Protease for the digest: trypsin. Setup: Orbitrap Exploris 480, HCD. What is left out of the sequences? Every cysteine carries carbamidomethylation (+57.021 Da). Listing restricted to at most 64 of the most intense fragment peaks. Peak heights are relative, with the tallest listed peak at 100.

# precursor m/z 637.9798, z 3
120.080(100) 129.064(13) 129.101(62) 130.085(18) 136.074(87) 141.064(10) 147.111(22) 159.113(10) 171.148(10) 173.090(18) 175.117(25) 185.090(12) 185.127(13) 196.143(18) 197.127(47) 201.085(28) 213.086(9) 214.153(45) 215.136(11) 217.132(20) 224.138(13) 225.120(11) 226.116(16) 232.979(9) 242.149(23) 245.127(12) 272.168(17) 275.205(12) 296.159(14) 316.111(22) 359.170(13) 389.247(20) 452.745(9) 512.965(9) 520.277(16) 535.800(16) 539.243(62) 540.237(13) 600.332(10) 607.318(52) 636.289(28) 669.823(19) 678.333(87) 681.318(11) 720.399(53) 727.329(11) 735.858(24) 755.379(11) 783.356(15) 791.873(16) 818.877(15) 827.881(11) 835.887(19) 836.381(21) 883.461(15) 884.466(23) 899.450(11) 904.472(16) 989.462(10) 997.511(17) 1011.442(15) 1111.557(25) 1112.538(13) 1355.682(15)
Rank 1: QLAEDPFNNYLSMNKK (prob. 0.99)
PTMs: none
Elemental formula: C84H130N22O27S
Calculated mass: 1910.9196 Da
Precursor error: -1.1 ppm
Cleavages seen: 12 of 15
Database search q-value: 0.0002
Precursor neutral mass: 1910.918 Da
Residues the ladder does not order: Q1-L2, A3-E4, P6-F7
Fragment assignments: [(120.080, "imm(F)"), (129.101, "y1-H2O"), (130.085, "y1-NH3"), (136.074, "imm(Y)"), (147.111, "y1"), (173.090, "int AE-CO"), (185.090, "int DP-CO"), (185.127, "int LA"), (201.085, "int AE"), (213.086, "int DP"), (214.153, "a2"), (217.132, "int PF-CO"), (224.138, "b2-H2O"), (225.120, "b2-NH3"), (242.149, "b2"), (245.127, "int PF"), (275.205, "y2"), (296.159, "b3-NH3"), (316.111, "int AED"), (359.170, "int PFN"), (389.247, "y3"), (520.277, "y4"), (539.243, "b5-H2O"), (540.237, "b5-NH3"), (607.318, "y5"), (636.289, "b6-H2O"), (669.823, "y11-NH3^2"), (678.333, "y11^2"), (720.399, "y6"), (727.329, "y12-NH3^2"), (735.858, "y12^2"), (783.356, "b7-H2O"), (791.873, "y13-NH3^2"), (835.887, "y14^2"), (836.381, "y14^2 13C"), (883.461, "y7"), (997.511, "y8"), (1011.442, "b9-H2O"), (1111.557, "y9"), (1355.682, "y11")]